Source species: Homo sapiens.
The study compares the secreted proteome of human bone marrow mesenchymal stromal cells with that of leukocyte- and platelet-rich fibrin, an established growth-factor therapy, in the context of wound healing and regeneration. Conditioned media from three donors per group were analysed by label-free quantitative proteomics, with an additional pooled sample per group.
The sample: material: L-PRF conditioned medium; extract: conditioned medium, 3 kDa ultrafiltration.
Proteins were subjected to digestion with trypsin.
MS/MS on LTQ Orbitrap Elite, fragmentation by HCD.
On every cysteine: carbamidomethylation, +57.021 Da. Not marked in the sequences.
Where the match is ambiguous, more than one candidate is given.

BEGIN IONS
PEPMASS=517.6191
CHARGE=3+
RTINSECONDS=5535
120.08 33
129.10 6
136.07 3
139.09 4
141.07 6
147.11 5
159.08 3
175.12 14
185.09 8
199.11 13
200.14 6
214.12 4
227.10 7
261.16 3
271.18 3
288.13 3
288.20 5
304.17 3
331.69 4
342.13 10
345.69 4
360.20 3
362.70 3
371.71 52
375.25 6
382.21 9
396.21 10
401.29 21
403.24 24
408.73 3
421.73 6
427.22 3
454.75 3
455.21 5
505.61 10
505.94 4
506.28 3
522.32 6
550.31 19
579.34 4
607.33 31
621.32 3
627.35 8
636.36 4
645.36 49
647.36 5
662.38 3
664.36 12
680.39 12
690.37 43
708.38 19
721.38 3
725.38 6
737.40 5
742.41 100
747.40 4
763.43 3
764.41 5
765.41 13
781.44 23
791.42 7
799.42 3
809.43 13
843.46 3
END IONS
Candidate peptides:
1. RFVFGTTPEDILR (90%)
Modifications: none
Calculated mass: 1549.8253 Da
Mass error: +6.6 ppm
Bonds covered: 10 of 12
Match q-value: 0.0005
Source protein: Thrombospondin-1 (THBS1, P07996)
Precursor neutral mass: 1549.835 Da
Cleavage: one end was not made by the enzyme
Order not fixed by the main ion series: R1-F2, E9-D10
Annotated peaks: {"742.41": "y6", "371.71": "y6++", "645.36": "y5", "690.37": "b6-H2O", "120.08": "imm(F)", "607.33": "b5", "403.24": "b3", "781.44": "a7", "401.29": "y3", "708.38": "b6", "550.31": "b4", "175.12": "y1", "809.43": "b7", "199.11": "int. TP", "680.39": "a6", "342.13": "int. PED", "396.21": "b7-H2O++", "627.35": "y5-H2O", "227.10": "int. PE", "791.42": "b7-H2O", "522.32": "a4", "375.25": "a3", "141.07": "int. GT-H2O", "725.38": "y6-NH3", "288.20": "y2", "455.21": "int. PEDI", "345.69": "b6-H2O++", "579.34": "a5", "304.17": "b2", "843.46": "y7", "271.18": "y2-NH3", "362.70": "y6-H2O++", "159.08": "int. GT"}